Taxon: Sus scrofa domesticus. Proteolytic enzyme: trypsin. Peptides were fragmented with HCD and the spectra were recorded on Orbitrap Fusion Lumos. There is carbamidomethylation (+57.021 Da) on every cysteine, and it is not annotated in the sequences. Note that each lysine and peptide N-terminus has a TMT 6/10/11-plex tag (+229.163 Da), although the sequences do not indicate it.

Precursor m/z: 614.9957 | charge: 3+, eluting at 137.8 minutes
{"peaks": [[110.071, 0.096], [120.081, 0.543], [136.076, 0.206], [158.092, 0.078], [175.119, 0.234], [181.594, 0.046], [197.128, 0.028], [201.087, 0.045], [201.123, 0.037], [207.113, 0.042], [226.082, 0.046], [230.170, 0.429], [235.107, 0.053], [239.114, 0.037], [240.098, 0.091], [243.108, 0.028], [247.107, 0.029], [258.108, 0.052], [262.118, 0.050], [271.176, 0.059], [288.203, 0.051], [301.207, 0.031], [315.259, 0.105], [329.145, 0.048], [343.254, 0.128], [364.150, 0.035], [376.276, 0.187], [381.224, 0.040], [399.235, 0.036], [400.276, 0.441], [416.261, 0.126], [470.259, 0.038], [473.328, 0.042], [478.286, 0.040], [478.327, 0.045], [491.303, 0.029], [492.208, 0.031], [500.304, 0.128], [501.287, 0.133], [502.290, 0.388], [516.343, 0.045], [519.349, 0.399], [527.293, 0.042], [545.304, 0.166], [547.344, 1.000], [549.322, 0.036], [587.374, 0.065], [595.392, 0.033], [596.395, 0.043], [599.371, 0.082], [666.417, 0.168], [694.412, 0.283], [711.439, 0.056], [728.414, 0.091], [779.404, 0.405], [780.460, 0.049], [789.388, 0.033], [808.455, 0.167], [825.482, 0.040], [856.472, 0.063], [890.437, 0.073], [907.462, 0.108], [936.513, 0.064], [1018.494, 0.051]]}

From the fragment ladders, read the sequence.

The precursor ion (m/z 614.9957, charge 3+) has a neutral mass of 1841.965 Da.

The y ions, taken from the C-terminus, build up from water plus a proton (19.018):
y1 175.119: +156.101 = R
y2 288.203: +113.084 = L/I
y3 416.261: +128.058 = Q
y4 545.304: +129.043 = E
y6 779.404: +234.100 = a mass that would fit A + Y, or F + S, or H + P
y7 907.462: +128.058 = Q
MH+ minus the last y ion: 935.51 = an unassigned stretch

b-ion ladder, read starting at the N-terminus, from a single proton (1.007):
b1 343.254: +342.247 = L/I with the terminal +229.16
b2 400.276: +57.022 = G
b3 547.344: +147.068 = F
b4 694.412: +147.068 = F
b5 808.455: +114.043 = N
b6 936.513: +128.058 = Q

That gives LGFFNQQ<gap 234.100>EQLR; these steps do not settle the rest. Mass does not tell L from I, so L stands for either.

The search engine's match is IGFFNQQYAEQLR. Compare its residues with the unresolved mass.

Gap 234.100 -> YA (234.100)
Peptide mass: 1841.963 Da (calculated).

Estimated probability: 0.99
Assignments:
* 120.081 = imm(F)
* 136.076 = imm(Y)
* 158.092 = y1-NH3
* 175.119 = y1
* 201.087 = internal-AE
* 207.113 = internal-YA-CO
* 230.170 = tag ion
* 235.107 = internal-YA
* 240.098 = internal-EQ-H2O
* 243.108 = internal-NQ
* 258.108 = internal-EQ
* 262.118 = internal-FN
* 271.176 = y2-NH3
* 288.203 = y2
* 315.259 = a1
* 329.145 = internal-AEQ
* 343.254 = b1
* 364.150 = internal-YAE
* 399.235 = y3-NH3
* 400.276 = b2
* 416.261 = y3
* 492.208 = internal-QYAE
* 519.349 = a3
* 527.293 = y4-H2O
* 545.304 = y4
* 547.344 = b3
* 666.417 = a4
* 694.412 = b4
* 779.404 = y6
* 780.460 = a5
* 808.455 = b5
* 890.437 = y7-NH3
* 907.462 = y7
* 936.513 = b6
* 1018.494 = y8-NH3